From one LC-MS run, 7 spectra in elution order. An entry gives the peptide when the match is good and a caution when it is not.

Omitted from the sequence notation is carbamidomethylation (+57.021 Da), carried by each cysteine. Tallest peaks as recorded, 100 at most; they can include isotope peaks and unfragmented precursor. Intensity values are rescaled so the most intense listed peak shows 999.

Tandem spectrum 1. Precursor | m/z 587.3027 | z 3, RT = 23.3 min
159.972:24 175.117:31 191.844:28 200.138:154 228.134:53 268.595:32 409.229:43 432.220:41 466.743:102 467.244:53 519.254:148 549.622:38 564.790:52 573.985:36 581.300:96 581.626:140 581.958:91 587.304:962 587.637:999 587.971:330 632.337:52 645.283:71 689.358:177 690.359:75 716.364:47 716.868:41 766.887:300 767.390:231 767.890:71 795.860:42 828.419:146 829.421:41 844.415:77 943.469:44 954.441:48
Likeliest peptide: NLTIRDN[Deamidated]DKGLSAGER (confidence 99%)
Error: +0.1 ppm | Matched intensity: 91% | Cleavages seen: 9 of 15
Peak labels: 175.117 is y1, 200.138 is a2, 228.134 is b2, 409.229 is y8++, 432.220 is y4, 466.743 is y9++, 467.244 is y9++ isotope, 519.254 is y5, 564.790 is b10++, 581.300 is precursor-H2O+++, 581.626 is precursor-NH3+++, 581.958 is precursor-NH3+++ isotope, 587.304 is precursor+++, 587.637 is precursor+++ isotope, 587.971 is precursor+++ 2nd isotope, 632.337 is y6, 689.358 is y7, 690.359 is y7 isotope, 716.364 is y13++, 716.868 is y13++ isotope, 766.887 is y14++, 767.390 is y14++ isotope, 767.890 is y14++ 2nd isotope, 828.419 is b7, 829.421 is b7 isotope

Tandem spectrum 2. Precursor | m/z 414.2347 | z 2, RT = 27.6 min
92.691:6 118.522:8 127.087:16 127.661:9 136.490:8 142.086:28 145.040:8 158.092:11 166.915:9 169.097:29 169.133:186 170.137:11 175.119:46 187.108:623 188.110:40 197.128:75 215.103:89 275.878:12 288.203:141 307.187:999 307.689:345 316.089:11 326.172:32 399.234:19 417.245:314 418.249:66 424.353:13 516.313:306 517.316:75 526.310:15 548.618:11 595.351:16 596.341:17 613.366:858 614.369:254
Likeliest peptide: DVPVELR (confidence 99%)
Error: -0.0 ppm | Matched intensity: 96% | Cleavages seen: 5 of 6
Peak labels: 158.092 is y1-NH3, 169.133 is int(VP-CO), 170.137 is int(VP-CO) isotope, 175.119 is y1, 187.108 is a2, 188.110 is a2 isotope, 197.128 is int(VP), 215.103 is b2, 288.203 is y2, 307.187 is y5++, 307.689 is y5++ isotope, 326.172 is int(PVE), 399.234 is y3-H2O, 417.245 is y3, 418.249 is y3 isotope, 516.313 is y4, 517.316 is y4 isotope, 595.351 is y5-H2O, 596.341 is y5-NH3, 613.366 is y5, 614.369 is y5 isotope

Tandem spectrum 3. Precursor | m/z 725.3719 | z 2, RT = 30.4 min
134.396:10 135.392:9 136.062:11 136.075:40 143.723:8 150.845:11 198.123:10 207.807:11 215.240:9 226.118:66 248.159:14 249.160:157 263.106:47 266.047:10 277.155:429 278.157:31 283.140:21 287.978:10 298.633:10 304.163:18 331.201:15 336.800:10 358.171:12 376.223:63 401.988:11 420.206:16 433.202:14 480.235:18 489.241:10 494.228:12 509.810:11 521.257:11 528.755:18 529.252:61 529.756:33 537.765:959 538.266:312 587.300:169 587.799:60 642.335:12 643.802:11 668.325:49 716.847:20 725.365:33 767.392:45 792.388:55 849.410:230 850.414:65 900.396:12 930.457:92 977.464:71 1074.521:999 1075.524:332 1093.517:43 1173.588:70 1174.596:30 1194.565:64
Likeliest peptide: YLVPQGPYVQ[Deamidated]ER (confidence 99%)
Error: -0.5 ppm | Matched intensity: 87% | Cleavages seen: 7 of 11
Peak labels: 136.075 is imm. Y, 198.123 is int(PQ-CO), 226.118 is int(PQ), 249.160 is a2, 277.155 is b2, 278.157 is b2 isotope, 283.140 is int(PQG), 304.163 is y2, 376.223 is b3, 433.202 is y3, 480.235 is y8-H2O++, 489.241 is y8++, 528.755 is y9-H2O++, 529.252 is y9-NH3++, 529.756 is y9-NH3++ isotope, 537.765 is y9++, 538.266 is y9++ isotope, 587.300 is y10++, 587.799 is y10++ isotope, 792.388 is y6, 849.410 is y7, 850.414 is y7 isotope, 977.464 is y8, 1074.521 is y9, 1075.524 is y9 isotope, 1173.588 is y10, 1174.596 is y10 isotope

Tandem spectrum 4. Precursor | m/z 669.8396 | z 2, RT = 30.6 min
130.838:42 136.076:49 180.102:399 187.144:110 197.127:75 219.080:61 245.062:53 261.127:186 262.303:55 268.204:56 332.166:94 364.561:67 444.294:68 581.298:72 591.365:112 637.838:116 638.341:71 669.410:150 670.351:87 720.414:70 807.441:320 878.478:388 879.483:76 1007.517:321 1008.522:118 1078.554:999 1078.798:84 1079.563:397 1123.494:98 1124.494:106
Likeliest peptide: LM[Oxidation]AEASEFGVIR (confidence 99%)
Error: -0.2 ppm | Matched intensity: 67% | Cleavages seen: 7 of 11
Peak labels: 197.127 is b2-CH4SO, 219.080 is int(M[Oxidation]A), 261.127 is b2, 332.166 is b3, 444.294 is y4, 591.365 is y5, 720.414 is y6, 807.441 is y7, 878.478 is y8, 879.483 is y8 isotope, 1007.517 is y9, 1008.522 is y9 isotope, 1078.554 is y10, 1079.563 is y10 isotope

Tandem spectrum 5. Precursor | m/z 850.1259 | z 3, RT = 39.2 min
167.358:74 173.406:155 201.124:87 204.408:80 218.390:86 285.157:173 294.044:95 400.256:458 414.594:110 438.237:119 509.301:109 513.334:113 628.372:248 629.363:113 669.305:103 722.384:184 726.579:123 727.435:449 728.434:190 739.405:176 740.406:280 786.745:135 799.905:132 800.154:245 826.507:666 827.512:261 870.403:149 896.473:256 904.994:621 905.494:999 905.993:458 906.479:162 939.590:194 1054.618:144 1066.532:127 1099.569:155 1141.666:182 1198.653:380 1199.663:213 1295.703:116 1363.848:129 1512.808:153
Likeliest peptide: VNALGVGQPSIGQ[Deamidated]QGSDIVVDLPGVK (confidence 35%); else VNALGVGQ[Deamidated]PSIGQQGSDIVVDLPGVK (confidence 30%); else VNALGVGQPSIGQQ[Deamidated]GSDIVVDLPGVK (confidence 20%); else VN[Deamidated]ALGVGQPSIGQQGSDIVVDLPGVK (confidence 5%)
Peak labels under the best match: 201.124 is int(SI), 285.157 is b3, 400.256 is y4, 438.237 is b5-NH3, 513.334 is y5, 628.372 is y6, 722.384 is b8-NH3, 727.435 is y7, 728.434 is y7 isotope, 739.405 is b8, 826.507 is y8, 827.512 is y8 isotope, 896.473 is y18-H2O++, 905.494 is y18++, 905.993 is y18++ isotope, 906.479 is b10-NH3, 939.590 is y9, 1054.618 is y10, 1141.666 is y11, 1198.653 is y12, 1199.663 is y12 isotope, 1512.808 is y15

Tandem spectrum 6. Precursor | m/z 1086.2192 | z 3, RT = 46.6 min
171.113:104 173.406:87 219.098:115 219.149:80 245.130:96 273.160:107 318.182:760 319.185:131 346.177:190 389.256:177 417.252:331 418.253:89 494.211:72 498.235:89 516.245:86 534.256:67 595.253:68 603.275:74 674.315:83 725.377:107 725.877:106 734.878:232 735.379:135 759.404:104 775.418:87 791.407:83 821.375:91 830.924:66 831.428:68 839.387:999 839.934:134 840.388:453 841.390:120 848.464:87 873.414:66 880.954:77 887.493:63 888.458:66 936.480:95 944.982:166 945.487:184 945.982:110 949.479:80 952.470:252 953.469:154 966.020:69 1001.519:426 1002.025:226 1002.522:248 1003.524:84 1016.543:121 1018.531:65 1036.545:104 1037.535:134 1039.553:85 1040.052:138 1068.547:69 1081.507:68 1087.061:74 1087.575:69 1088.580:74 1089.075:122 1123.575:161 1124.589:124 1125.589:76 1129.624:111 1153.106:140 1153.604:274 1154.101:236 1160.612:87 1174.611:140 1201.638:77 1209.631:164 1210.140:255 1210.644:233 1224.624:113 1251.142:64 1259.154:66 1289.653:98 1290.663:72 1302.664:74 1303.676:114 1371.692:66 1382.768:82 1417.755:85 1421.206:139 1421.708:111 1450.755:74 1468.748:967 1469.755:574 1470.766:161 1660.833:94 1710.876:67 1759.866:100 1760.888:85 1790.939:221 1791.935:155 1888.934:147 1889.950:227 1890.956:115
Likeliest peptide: AVFVPNASYSGPVKPSLSQFVELPFTSTSAE (confidence 90%)
Error: +0.6 ppm | Matched intensity: 40% | Cleavages seen: 12 of 30
Peak labels: 171.113 is b2, 219.098 is y2, 318.182 is b3, 319.185 is b3 isotope, 346.177 is int(PFT), 389.256 is a4, 417.252 is b4, 418.253 is b4 isotope, 494.211 is y5, 534.256 is int(PFTST), 595.253 is y6, 821.375 is y8-H2O, 839.387 is y8, 840.388 is y8 isotope, 841.390 is y8 2nd isotope, 949.479 is b9, 952.470 is y9, 953.469 is y9 isotope, 1081.507 is y10, 1088.580 is b21++, 1089.075 is b21++ isotope, 1153.106 is b22++, 1153.604 is b22++ isotope, 1154.101 is b22++ 2nd isotope, 1209.631 is b23++, 1210.140 is b23++ isotope, 1210.644 is b23++ 2nd isotope, 1289.653 is b13, 1290.663 is b13 isotope, 1417.755 is b14

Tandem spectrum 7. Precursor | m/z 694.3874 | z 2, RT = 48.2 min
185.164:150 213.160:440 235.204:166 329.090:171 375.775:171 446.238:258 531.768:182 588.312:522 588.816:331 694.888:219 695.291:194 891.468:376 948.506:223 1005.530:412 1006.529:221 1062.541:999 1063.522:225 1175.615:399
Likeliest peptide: LVIGGGPGGYSAAIR (confidence 90%)
Error: -1.2 ppm | Matched intensity: 65% | Cleavages seen: 3 of 14
Peak labels: 185.164 is a2, 213.160 is b2, 446.238 is y9++, 531.768 is y12++, 588.312 is y13++, 588.816 is y13++ isotope, 891.468 is y9, 1062.541 is y12, 1175.615 is y13

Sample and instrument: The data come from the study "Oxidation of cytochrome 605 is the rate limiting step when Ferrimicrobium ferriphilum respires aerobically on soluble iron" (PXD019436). The sample is from Ferrimicrobium acidiphilum DSM 19497. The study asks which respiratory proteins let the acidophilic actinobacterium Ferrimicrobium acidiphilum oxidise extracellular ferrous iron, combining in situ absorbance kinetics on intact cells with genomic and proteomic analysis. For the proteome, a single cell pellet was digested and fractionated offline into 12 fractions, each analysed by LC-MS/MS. Sample conditions: strain: DSM 19497; material: cells. Proteins were proteolysed with trypsin. Instrument used: Orbitrap Fusion. Fragmentation used: HCD.